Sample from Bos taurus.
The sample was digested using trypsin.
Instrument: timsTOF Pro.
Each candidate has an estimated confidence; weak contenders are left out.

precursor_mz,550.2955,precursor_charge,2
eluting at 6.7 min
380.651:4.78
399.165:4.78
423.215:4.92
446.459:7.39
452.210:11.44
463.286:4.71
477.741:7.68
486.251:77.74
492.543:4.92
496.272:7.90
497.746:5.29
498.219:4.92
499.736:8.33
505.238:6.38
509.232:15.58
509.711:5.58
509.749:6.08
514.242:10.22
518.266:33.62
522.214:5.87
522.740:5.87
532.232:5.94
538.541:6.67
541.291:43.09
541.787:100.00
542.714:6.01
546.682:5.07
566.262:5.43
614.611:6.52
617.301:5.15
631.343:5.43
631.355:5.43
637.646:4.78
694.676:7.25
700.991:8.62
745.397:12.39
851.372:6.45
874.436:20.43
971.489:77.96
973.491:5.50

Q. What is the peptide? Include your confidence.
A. KPENLGANTR (99%)

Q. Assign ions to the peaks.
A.
mz,ion
518.266,y5
631.355,y6
745.397,y7
874.436,y8
971.489,y9
486.251,y9^2+
477.741,y9-17^2+
452.210,b4-17
541.291,precursor-18^2+
541.787,precursor-17^2+

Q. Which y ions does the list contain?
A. y5, y6, y7, y8 and y9.

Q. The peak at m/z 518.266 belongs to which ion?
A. m/z 518.266, ion y5, the last 5 residues (GANTR), charge 1+.